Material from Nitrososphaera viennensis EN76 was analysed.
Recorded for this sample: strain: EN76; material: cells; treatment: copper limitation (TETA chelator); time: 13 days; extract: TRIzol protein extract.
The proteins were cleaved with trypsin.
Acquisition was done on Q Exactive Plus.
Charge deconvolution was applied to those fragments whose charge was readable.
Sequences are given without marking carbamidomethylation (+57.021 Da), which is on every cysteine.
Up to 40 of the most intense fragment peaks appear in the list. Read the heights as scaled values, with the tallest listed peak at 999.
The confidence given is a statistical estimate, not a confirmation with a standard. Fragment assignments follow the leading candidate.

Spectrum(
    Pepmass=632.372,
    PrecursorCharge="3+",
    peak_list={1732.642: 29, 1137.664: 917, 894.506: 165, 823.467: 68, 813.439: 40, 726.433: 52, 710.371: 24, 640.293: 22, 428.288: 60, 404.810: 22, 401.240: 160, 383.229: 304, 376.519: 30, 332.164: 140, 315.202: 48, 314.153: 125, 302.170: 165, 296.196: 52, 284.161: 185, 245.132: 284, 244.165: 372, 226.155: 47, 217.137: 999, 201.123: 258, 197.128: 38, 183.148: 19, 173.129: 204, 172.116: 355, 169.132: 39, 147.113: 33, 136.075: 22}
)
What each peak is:
147.113 → y1
244.165 → y2
315.202 → y3
428.288 → y4
813.439 → y8
1137.664 → y11
245.132 → b2
332.164 → b3
226.155 → y2-H2O
314.153 → b3-H2O
217.137 → a2
169.132 → int. PV-CO
173.129 → int. LS-CO
197.128 → int. PV
201.123 → int. LS
284.161 → int. SIT-H2O
302.170 → int. SIT
401.240 → int. SITV
Candidates:
1) MLSITVIPVKVNGDIAPK (confidence 0.90)
Mods: none | Chemical formula: C86H151N21O24S | Calculated mass: 1894.0962 Da | Cleavages seen: 8 of 17 | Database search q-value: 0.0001 | Source protein: F420-0:gamma-L-glutamate ligase (cofE-1, A0A060HPA7)